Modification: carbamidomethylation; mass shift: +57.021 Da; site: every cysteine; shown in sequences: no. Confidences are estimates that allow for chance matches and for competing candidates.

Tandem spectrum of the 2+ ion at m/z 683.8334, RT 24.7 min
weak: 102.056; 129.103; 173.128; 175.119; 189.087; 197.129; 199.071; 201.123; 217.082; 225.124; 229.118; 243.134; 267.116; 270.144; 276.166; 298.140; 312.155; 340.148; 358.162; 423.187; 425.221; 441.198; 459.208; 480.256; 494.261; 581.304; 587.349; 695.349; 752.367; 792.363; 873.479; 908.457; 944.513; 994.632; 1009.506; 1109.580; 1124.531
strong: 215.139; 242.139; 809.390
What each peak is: y8 (809.390), a2 (215.139), b4-H2O (441.198), y9 (908.457), y11 (1124.531), b2-H2O (225.124), y7 (752.367), y10 (1009.506), b2 (243.134), internal DT (217.082), b3-H2O (340.148), internal DT-CO (189.087), y1 (175.119), internal DT-H2O (199.071), b4 (459.208), internal TV-CO (173.128), y8-NH3 (792.363), y4 (480.256), b3 (358.162), internal LD (229.118), y6 (695.349), y5 (581.304), internal TV (201.123), a1 (102.056), y2 (276.166)
Rank 1: ELDTVGGNTGFTR
Match probability: 99%
PTMs: none; Calculated monoisotopic mass: 1365.6525 Da; Bond coverage: 10 of 12; Protein match: TonB dependent receptor (MXAN_5023, Q1D2E5); Measured neutral mass: 1365.652 Da; Order taken from the database: E1-L2, G10-F11

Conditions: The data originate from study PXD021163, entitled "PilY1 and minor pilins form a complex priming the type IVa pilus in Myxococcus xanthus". The sample under study is from Myxococcus xanthus DK 1622. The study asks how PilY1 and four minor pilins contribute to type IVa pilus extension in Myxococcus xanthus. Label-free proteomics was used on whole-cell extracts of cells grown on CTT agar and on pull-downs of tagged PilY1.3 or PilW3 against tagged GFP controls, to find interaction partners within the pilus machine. The sample: strain: DK1622 derivative. The protein sample was treated with trypsin for digestion. Instrument used: Q Exactive.